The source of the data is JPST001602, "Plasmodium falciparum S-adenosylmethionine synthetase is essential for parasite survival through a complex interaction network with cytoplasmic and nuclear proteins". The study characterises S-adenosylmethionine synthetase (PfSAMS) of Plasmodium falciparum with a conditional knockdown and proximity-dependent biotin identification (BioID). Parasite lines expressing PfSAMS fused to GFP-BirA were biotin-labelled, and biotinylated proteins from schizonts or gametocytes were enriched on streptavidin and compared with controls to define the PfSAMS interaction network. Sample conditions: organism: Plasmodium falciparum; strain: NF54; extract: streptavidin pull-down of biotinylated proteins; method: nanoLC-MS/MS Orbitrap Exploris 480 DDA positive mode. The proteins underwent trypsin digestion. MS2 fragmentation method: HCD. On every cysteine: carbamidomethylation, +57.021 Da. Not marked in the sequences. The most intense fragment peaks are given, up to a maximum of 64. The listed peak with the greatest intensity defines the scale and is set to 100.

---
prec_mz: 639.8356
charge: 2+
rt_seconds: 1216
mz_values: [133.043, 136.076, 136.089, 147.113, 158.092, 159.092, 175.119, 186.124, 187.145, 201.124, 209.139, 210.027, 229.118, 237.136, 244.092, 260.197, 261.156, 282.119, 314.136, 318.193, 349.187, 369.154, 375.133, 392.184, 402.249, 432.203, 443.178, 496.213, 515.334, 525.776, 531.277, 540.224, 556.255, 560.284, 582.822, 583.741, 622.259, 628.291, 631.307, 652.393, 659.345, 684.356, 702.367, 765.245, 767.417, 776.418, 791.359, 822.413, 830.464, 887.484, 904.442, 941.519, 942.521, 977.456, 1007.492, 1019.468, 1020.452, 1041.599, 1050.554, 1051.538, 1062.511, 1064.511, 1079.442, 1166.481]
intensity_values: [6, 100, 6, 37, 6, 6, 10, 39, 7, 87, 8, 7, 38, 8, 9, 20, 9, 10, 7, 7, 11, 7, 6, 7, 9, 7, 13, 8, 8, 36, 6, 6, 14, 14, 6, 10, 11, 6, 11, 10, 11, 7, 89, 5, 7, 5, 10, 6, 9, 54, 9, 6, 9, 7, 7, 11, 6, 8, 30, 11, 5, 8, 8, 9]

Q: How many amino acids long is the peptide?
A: Peptide length = 11 residues.

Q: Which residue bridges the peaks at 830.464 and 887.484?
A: Observed difference: 57.020. Matching residue: glycine (G). Residue mass: 57.021.

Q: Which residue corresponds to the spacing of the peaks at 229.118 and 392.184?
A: Spacing 163.066 -> tyrosine (Y), residue mass 163.063.

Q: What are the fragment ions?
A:
mz,ion
147.113,y(1)
260.197,y(2)
702.367,y(6)
830.464,y(7)
887.484,y(8)
1050.554,y(9)
525.776,y(9)^2+
229.118,b(2)
392.184,b(3)
1019.468,b(9)
684.356,y(6)-H2O
201.124,a(2)
186.124,int GK
314.136,int PSE
349.187,int YGK
443.178,int PSEE
136.076,immonium Y

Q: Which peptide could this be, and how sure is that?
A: DLYGKPSEELK [0.99]

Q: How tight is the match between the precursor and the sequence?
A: m/z calculated: 639.8324. Resulting error: +4.9 ppm.

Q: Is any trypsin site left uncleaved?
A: Count: 0.

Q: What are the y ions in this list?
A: y1, y2, y6, y7, y8 and y9.

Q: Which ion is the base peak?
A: The ion at m/z 136.076 is immonium Y, corresponding to the immonium ion of tyrosine.